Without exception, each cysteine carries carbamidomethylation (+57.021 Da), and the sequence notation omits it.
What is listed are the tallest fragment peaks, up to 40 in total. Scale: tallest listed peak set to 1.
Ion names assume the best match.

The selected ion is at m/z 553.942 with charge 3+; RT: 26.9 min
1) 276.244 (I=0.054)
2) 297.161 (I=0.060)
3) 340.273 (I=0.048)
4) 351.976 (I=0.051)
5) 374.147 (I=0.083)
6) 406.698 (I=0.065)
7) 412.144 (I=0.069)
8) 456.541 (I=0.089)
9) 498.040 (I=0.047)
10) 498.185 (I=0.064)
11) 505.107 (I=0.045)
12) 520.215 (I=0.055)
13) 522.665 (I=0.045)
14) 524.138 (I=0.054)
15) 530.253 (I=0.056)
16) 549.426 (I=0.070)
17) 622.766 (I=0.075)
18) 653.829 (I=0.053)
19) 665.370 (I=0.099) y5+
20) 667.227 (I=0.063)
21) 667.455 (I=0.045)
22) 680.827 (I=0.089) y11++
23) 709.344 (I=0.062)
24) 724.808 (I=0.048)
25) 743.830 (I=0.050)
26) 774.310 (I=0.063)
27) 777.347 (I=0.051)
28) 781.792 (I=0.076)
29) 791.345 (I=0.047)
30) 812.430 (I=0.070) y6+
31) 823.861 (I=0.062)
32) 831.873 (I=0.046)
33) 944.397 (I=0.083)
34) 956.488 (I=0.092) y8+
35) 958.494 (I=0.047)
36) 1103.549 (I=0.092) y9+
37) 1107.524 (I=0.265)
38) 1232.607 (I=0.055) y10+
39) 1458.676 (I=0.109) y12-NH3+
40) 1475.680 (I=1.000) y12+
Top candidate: AIDQEFGSFENFKK
Match probability: 0.99
Modified residues: none; Monoisotopic mass: 1658.7940 Da; Matched intensity: 43%

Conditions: Source species: Phytophthora nicotianae. Sample details: material: zoospore flagella membrane fraction; time: zoospore stage; medium: V8 liquid medium, then 2% water agar for 7 days, zoospores released in water; extract: membrane-enriched (Mem-PER), SDS-PAGE gel band in-gel tryptic digest. The proteins had been digested by trypsin. MS used: timsTOF Pro.